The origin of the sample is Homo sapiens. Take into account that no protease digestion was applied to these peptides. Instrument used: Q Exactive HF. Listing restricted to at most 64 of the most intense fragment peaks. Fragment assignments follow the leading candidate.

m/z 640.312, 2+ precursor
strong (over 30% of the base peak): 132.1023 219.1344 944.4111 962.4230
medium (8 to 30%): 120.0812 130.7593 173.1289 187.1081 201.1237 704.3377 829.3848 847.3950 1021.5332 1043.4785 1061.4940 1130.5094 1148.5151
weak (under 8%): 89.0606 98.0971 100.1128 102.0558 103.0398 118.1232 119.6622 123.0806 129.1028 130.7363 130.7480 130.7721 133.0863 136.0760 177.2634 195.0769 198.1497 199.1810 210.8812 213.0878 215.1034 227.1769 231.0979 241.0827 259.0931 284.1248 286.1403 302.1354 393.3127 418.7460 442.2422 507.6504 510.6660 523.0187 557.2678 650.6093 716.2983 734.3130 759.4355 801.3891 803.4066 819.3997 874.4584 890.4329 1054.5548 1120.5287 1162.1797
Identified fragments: 132.10 y1, 219.13 y2, 759.44 y7, 874.46 y8, 1021.53 y9, 259.09 b2, 734.31 b6, 847.40 b7, 962.42 b8, 1061.49 b9, 1148.52 b10, 201.12 y2-H2O, 241.08 b2-H2O, 716.30 b6-H2O, 829.38 b7-H2O, 944.41 b8-H2O, 1043.48 b9-H2O, 1130.51 b10-H2O, 102.06 a1, 231.10 a2, 819.40 a7, 1120.53 a10, 187.11 int(VS), 215.10 int(DV), 284.12 int(DVS-H2O), 286.14 int(GID), 302.14 int(DVS), 442.24 int(DRGI), 120.08 Imm-F
Peptide: EEFDRGIDVSL
Probability correct: 99%
Also possible: nothing close
Molecular formula: C55H86N14O21 | Calculated monoisotopic mass: 1278.6092 Da | Share of listed intensity explained: 76% | Species: Homo sapiens | Measured neutral mass: 1278.609 Da | Residues the ladder does not order: R5-G6